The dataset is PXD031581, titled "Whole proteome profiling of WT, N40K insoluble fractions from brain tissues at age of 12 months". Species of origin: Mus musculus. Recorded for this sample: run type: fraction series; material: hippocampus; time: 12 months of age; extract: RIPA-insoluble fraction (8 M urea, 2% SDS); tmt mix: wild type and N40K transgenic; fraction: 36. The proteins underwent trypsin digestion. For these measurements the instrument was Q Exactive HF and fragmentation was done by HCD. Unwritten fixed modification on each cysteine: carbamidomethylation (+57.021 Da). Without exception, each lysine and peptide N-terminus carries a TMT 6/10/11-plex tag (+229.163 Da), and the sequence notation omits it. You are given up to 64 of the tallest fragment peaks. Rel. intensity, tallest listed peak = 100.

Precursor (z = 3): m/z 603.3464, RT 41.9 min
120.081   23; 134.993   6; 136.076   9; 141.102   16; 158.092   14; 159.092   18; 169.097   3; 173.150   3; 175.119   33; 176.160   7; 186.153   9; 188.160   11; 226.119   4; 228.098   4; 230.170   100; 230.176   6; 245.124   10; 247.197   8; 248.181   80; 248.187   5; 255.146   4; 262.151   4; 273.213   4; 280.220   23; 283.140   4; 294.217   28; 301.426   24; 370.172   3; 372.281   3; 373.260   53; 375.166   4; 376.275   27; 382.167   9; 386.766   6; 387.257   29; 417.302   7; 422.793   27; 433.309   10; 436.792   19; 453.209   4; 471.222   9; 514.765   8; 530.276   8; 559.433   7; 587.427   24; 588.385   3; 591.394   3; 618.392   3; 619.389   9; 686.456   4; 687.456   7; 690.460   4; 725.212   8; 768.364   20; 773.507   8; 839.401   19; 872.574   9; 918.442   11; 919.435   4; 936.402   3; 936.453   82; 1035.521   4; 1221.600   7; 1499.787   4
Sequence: KWVPAGGSTGFSR
Chance of being right: 0.99
Molecular formula: C77[13C]8H132N20[15N]2O21; Monoisotopic mass: 1807.0146 Da; Protein match: Protein enabled homolog (Enah, Q03173); Position in protein: 22-34; Species: Mus musculus; Neutral mass: 1807.017 Da; Order not shown by the fragments: G6-F11
Ion assignments: 230.170 tag ion, 936.453 y10, 175.119 y1, 387.257 b2²⁺, 294.217 b1²⁺, 587.427 b1, 120.081 imm(F), 768.364 y8, 839.401 y9, 436.792 b3²⁺, 159.092 imm(W), 141.102 int. PA-CO, 158.092 y1-NH3, 918.442 y10-H2O, 245.124 y2-NH3, 471.222 int. PAGGST, 872.574 b3, 773.507 b2, 1221.600 y12, 559.433 a1, 262.151 y2, 226.119 int. PAG, 283.140 int. PAGG, 919.435 y10-NH3, 1035.521 y11, 370.172 int. PAGGS, 169.097 int. PA